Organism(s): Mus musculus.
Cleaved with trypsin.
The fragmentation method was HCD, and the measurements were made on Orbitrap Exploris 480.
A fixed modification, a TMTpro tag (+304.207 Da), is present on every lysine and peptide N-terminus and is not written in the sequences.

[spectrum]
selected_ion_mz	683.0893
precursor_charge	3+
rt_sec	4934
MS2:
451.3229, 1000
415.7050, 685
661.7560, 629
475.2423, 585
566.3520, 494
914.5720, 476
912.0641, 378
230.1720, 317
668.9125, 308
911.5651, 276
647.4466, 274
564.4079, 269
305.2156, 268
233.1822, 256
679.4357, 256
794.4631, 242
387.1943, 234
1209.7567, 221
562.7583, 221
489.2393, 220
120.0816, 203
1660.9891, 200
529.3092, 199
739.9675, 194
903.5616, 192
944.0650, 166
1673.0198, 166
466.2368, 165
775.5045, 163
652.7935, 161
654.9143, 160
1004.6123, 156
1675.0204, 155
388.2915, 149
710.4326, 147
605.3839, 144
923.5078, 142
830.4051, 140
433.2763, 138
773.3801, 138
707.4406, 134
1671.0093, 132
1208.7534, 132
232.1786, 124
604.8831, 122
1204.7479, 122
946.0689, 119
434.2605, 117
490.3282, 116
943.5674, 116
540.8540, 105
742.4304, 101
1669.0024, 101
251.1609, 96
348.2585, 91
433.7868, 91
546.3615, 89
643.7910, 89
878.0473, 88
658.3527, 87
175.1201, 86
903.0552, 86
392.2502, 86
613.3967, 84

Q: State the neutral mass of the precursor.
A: By the relation M = (m/z − 1.00728) × 3, M is 2046.246 Da.

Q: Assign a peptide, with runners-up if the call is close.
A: EKLTQQM[+15.9949]IK
Probability correct: 0.99

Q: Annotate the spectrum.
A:
- y1, 451.3229
- precursor-64^3+, 661.7560
- b6^2+, 668.9125
- y3-64, 647.4466
- y2, 564.4079
- tag ion, 305.2156
- y5-64, 903.5616
- y4-64, 775.5045
- y6-64, 1004.6123
- b5^2+ M+1, 605.3839
- b5, 1208.7534
- b5^2+, 604.8831
- b1, 434.2605
- b3^2+, 490.3282
- b4^2+, 540.8540
- b7^2+, 742.4304
- b2^2+, 433.7868

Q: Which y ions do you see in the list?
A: y1 and y2.